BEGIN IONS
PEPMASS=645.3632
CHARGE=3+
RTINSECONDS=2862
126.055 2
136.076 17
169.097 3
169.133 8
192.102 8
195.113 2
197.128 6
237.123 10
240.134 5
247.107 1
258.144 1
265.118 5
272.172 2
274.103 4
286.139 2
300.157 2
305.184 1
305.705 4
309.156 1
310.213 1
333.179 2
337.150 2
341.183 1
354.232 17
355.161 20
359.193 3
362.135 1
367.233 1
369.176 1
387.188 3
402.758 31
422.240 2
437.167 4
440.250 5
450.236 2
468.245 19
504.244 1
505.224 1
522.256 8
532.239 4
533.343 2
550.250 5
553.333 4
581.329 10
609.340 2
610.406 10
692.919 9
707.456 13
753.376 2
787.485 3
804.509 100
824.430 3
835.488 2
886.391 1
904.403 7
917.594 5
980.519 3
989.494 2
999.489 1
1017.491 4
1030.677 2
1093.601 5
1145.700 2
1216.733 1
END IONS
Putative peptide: YTDGLPAADLIPPPLKPR
Posterior probability: 0.99
Alternatives: nothing close
Mods: none
Theoretical neutral mass: 1933.0673 Da
Error: +0.2 ppm
Explained intensity: 83%
Observed mass: 1933.068 Da
Order not shown by the fragments: Y1-T2, D3-G4, P6-A7, P14-K16, P17-R18
Assigned peaks:
y2 +PR	272.172
y5 +PLK	610.406
y5^2	305.705
y6 +P	707.456
y6^2	354.232
y7 +P	804.509
y7^2	402.758
y8 +I	917.594
y9 +L	1030.677
y10 +D	1145.700
y11 +A	1216.733
y13^2 +PA	692.919
y16^2 +DGL	835.488
b2 +YT	265.118
b4 +DG	437.167
b5 +L	550.250
b9	904.403
b10 +L	1017.491
y7-NH3	787.485
b2-H2O	247.107
b3-H2O	362.135
b5-H2O	532.239
b9-H2O	886.391
a2	237.123
a5	522.256
a10	989.494
internal-PA	169.097
internal-PP	195.113
internal-PAA	240.134
internal-TDG	274.103
internal-DGL	286.139
internal-ADL	300.157
internal-PAAD	355.161
internal-TDGL	387.188
internal-PAADL	468.245
internal-PPPLK	533.343
internal-PAADLI	581.329
immonium Y	136.076

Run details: The fragmentation method was HCD. These are synthetic peptides, not a digest.